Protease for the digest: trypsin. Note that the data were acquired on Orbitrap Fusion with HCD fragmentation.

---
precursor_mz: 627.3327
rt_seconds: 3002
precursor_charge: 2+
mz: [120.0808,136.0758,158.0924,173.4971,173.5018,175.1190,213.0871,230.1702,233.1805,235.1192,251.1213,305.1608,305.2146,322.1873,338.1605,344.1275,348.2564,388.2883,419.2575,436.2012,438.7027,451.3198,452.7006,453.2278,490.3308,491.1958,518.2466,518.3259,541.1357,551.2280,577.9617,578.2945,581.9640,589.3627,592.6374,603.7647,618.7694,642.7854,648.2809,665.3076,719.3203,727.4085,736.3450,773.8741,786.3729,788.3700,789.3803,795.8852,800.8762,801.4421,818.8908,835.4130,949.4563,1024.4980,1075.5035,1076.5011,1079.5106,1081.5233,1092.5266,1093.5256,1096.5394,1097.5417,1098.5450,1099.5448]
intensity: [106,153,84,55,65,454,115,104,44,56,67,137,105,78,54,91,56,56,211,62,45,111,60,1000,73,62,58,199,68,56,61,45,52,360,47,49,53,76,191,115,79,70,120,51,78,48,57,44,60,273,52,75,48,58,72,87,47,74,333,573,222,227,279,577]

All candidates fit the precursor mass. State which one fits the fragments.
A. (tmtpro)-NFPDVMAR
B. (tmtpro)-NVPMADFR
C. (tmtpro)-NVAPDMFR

Candidate C, (tmtpro)-NVAPDMFR. Tally of matched b and y ions: 3 for A, 6 for B and 10 for C.

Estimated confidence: near certain
Fragment matches:
175.12  y1
322.19  y2
453.23  y3
665.31  y5
736.35  y6
835.41  y7
419.26  b1
518.33  b2
589.36  b3
801.44  b5
158.09  y1-NH3
305.16  y2-NH3
436.20  y3-NH3
551.23  y4-NH3
648.28  y5-NH3
719.32  y6-NH3
490.33  a2
213.09  internal PD
344.13  internal PDM
491.20  internal PDMF
120.08  immonium F
305.21  whole tag